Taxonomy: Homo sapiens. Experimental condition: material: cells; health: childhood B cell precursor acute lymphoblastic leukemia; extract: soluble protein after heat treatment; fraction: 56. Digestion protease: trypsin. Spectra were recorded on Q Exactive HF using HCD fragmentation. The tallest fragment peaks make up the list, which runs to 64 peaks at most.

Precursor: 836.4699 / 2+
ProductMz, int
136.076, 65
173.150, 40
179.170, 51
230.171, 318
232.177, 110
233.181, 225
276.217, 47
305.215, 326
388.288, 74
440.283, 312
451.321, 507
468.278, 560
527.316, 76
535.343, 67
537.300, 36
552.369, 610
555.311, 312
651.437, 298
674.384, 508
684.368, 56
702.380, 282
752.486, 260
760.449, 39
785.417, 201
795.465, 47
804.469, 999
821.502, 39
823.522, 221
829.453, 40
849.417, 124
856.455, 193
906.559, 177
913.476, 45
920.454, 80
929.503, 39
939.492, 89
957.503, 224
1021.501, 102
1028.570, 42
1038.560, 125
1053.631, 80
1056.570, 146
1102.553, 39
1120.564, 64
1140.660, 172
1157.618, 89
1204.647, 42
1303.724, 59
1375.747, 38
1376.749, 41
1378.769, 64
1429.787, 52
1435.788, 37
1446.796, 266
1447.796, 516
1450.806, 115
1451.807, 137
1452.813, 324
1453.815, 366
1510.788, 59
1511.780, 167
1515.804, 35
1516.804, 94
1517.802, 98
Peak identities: 451.32 is y1 | 552.37 is y2 | 651.44 is y3 | 752.49 is y4 | 823.52 is y5 | 468.28 is b1 | 555.31 is b2 | 702.38 is b3 | 849.42 is b4 | 920.45 is b5 | 1021.50 is b6 | 1120.56 is b7 | 535.34 is y2-NH3 | 906.56 is y6-CH4SO | 1053.63 is y7-CH4SO | 1140.66 is y8-CH4SO | 537.30 is b2-H2O | 684.37 is b3-H2O | 785.42 is b4-CH4SO | 856.46 is b5-CH4SO | 957.50 is b6-CH4SO | 1056.57 is b7-CH4SO | 1102.55 is b7-H2O | 1157.62 is b8-CH4SO | 440.28 is a1 | 527.32 is a2 | 674.38 is a3 | 804.47 is parent-CH4SO++ | 136.08 is Y immonium | 305.22 is tag ion
Leading candidate: (tmtpro)-YSFM(ox)ATVTK(tmtpro) (99%)
Calculated mass: 1670.9199 Da
Precursor error: +3.2 ppm
Matched intensity: 65%
Bonds covered: 8 of 8
Source protein: S-adenosylhomocysteine hydrolase-like protein 1 (AHCYL1, O43865)
Residues: 28-36
Organism: Homo sapiens
Measured neutral mass: 1670.925 Da